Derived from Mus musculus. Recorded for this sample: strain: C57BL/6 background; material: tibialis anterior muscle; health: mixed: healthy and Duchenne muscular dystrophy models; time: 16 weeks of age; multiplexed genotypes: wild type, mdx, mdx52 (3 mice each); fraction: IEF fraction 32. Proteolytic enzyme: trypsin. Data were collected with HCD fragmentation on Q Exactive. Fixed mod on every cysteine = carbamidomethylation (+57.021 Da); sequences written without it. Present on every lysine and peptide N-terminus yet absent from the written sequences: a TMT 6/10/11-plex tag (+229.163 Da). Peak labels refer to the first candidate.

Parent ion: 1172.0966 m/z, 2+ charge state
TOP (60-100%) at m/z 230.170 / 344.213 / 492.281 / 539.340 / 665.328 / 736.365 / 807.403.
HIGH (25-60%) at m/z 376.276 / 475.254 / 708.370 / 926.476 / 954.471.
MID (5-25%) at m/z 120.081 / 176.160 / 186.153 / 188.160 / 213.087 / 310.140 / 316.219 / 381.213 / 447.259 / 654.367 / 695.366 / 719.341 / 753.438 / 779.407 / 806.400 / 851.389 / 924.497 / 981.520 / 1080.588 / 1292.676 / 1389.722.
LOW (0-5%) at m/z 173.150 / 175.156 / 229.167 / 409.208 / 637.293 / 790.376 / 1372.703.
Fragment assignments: 376.28 y1; 539.34 y2; 654.37 y3; 753.44 y4; 924.50 y6; 981.52 y7; 1080.59 y8; 1292.68 y10; 1389.72 y11; 695.37 y11(2+); 344.21 b1; 475.25 b2; 665.33 b3; 736.37 b4; 807.40 b5; 954.47 b6; 1372.70 y11-NH3; 719.34 b4-NH3; 790.38 b5-NH3; 316.22 a1; 447.26 a2; 708.37 a4; 779.41 a5; 926.48 a6; 213.09 internal PD; 310.14 internal PPD; 409.21 internal PPDV; 120.08 imm(F); 230.17 whole tag
Sequences that fit:
- NMW[Trp->Kynurenin]AAFPPDVGGNVDYK - strong
Modifications: oxidation to kynurenine on W3; Chemical formula: C101[13C]8H161N23[15N]2O30S; Calculated mass: 2342.1771 Da; Bond coverage: 14 of 16; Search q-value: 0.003; Residues whose order the peaks leave open: P8-D9, G12-N13